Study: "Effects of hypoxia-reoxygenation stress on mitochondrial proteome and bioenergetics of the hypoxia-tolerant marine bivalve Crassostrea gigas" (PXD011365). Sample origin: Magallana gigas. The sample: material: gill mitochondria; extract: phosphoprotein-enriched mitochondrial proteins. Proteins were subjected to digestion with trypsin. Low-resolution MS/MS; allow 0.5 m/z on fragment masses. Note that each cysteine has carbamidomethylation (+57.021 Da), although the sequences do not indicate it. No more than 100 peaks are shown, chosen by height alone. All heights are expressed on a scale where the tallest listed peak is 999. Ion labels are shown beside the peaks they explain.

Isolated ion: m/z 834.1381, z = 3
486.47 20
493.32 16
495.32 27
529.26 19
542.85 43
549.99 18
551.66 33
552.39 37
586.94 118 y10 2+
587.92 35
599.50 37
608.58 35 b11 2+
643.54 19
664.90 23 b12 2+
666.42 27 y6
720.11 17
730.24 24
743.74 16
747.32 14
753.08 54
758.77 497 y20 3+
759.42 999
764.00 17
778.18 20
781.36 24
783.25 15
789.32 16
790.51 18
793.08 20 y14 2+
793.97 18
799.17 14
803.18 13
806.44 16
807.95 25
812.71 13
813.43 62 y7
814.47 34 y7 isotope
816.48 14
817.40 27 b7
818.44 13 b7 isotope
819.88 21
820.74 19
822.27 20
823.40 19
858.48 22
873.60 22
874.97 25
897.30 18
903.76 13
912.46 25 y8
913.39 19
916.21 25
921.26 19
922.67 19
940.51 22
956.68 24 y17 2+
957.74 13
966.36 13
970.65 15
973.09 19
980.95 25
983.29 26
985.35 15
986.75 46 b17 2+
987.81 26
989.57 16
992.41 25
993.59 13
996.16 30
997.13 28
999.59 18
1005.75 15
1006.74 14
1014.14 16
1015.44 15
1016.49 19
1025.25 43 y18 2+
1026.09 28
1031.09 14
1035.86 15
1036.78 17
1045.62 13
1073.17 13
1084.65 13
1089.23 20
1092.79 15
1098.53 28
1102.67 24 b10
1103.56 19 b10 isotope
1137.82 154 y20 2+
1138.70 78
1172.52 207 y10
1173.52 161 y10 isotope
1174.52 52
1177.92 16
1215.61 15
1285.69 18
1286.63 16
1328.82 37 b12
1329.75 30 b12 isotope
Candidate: LIPQHDIVVSLLPYVFHPDVAK
Certainty: 0.99
Formula: C120H186N28O30
Monoisotopic mass: 2499.3890 Da
Intensity explained: 38%
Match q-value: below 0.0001
Stretches of unproven order: P3-Q4, D6-I7, V9-S10, P13-Y14, P18-K22